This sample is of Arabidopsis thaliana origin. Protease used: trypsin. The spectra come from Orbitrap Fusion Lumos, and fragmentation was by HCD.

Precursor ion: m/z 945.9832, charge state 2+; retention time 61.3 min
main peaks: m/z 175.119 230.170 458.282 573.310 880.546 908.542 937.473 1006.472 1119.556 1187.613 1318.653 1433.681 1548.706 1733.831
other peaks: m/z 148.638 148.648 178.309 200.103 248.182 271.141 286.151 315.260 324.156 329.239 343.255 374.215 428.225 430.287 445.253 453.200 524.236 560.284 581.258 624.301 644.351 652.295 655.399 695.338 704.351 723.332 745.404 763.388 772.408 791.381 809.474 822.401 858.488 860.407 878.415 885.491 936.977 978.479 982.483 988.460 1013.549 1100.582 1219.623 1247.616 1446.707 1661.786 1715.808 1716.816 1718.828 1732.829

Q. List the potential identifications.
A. [+229.1629]-IDDMSSQLQAQAAQR (confidence 99%)

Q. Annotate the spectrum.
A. b3 = 573.310, b10 = 1318.653, whole tag = 230.170, y14 = 1548.706, y13 = 1433.681, b2 = 458.282, b7 = 1006.472, prec-NH3^2 = 937.473, y11 = 1187.613, y1 = 175.119, b8 = 1119.556, prec-H2O^2 = 936.977, a1 = 315.260, b1 = 343.255, b9 = 1247.616, b4 = 704.351, y10 = 1100.582, b5 = 791.381, y6 = 644.351, a2 = 430.287, y8 = 885.491, y7 = 772.408, y4 = 445.253, b6 = 878.415, internal QA = 200.103, b7-H2O = 988.460, b11 = 1446.707, internal AQA = 271.141, y2-NH3 = 286.151, a7 = 978.479, b6-H2O = 860.407, y3 = 374.215, y9 = 1013.549, a9 = 1219.623, y4-NH3 = 428.225, a5 = 763.388

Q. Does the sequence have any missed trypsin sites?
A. None were missed.

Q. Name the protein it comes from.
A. Nascent polypeptide-associated complex subunit alpha-like protein 4 (At4g10480, Q9SZY1), residues 123 to 137 (shared; other genes: 1).

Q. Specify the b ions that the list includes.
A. b1, b2, b3, b4, b5, b6, b7, b8, b9, b10 and b11.